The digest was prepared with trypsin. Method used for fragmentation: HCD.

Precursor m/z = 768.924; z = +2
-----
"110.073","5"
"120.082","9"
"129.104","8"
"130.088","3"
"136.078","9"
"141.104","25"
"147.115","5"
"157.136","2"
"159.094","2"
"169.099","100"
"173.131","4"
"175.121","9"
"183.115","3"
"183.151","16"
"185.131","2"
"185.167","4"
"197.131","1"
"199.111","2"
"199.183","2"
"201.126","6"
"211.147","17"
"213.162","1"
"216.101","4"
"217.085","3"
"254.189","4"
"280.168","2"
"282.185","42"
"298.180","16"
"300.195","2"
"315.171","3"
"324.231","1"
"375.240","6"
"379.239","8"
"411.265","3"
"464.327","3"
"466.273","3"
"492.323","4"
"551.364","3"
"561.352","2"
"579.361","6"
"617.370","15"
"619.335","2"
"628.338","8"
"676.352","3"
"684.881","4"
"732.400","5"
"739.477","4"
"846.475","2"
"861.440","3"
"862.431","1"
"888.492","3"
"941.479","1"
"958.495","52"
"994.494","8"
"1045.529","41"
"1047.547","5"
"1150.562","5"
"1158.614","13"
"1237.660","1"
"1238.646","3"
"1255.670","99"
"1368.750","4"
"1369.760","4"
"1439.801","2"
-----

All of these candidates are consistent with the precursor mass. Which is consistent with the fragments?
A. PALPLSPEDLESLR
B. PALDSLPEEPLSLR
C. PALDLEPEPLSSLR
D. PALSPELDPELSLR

Candidate A.

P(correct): 0.99
Fragment annotation:
141.10: a2
157.14: internal-AL-CO
169.10: b2
173.13: internal-LS-CO
175.12: y1
183.12: internal-LS-H2O
183.15: internal-LP-CO
185.13: internal-AL
201.13: internal-LS
211.15: internal-LP
217.09: internal-ES
254.19: a3
280.17: internal-PLS-H2O
282.19: b3
298.18: internal-PLS
324.23: internal-LPL
375.24: y3
379.24: b4
411.27: internal-LPLS
464.33: a5
492.32: b5
551.36: a6
561.35: b6-H2O
579.36: b6
617.37: y5
619.34: y11-H2O^2
628.34: y11^2
684.88: y12^2
732.40: y6
861.44: y7
958.50: y8
1045.53: y9
1158.61: y10
1237.66: y11-H2O
1238.65: y11-NH3
1255.67: y11
1368.75: y12
1369.76: y12 isotope
1439.80: y13